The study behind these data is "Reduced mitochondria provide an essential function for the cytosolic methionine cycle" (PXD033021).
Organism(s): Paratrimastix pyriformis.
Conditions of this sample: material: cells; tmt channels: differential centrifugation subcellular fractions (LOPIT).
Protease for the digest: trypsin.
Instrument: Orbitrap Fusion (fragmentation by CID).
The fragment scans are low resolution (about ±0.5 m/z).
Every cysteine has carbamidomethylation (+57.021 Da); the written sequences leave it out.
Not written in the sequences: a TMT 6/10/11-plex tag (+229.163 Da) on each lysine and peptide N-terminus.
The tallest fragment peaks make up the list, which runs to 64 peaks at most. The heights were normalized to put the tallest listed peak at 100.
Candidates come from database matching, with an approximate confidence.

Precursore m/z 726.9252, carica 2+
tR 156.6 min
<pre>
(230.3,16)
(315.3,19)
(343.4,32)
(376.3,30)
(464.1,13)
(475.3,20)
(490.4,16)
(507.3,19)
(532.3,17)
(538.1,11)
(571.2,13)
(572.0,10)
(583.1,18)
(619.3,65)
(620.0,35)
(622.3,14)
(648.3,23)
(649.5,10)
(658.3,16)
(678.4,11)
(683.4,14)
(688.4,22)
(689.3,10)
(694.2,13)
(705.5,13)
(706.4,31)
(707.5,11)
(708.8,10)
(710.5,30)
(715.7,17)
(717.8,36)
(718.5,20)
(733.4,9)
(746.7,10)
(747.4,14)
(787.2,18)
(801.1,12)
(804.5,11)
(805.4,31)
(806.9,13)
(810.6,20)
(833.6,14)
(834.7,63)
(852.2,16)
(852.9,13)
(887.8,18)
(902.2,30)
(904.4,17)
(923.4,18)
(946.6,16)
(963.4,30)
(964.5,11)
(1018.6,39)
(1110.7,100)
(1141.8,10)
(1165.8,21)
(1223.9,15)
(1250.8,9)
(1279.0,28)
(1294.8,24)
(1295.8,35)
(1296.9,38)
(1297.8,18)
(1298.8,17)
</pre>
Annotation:
648.3 y5+
747.4 y6+
834.7 y7+
963.4 y8+
1110.7 y9+
343.4 b1+
490.4 b2+
619.3 b3+
706.4 b4+
805.4 b5+
904.4 b6+
1018.6 b7+
1165.8 b8+
532.3 y4-NH3+
688.4 b4-H2O+
315.3 a1+
678.4 a4+
717.8 p-H2O++
649.5 y5+ M+1
689.3 b4-H2O+ M+1
707.5 b4+ M+1
964.5 y8+ M+1
Assignment: LFESVVNFLR
P(correct): 99%
Matched intensity: 46%; Backbone bonds with an ion: 8 of 9; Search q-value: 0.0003; From protein: Vacuolar protein sorting 45A (PAPYR_2712, A0ABQ8UT32); Residues the ladder does not order: L9-R10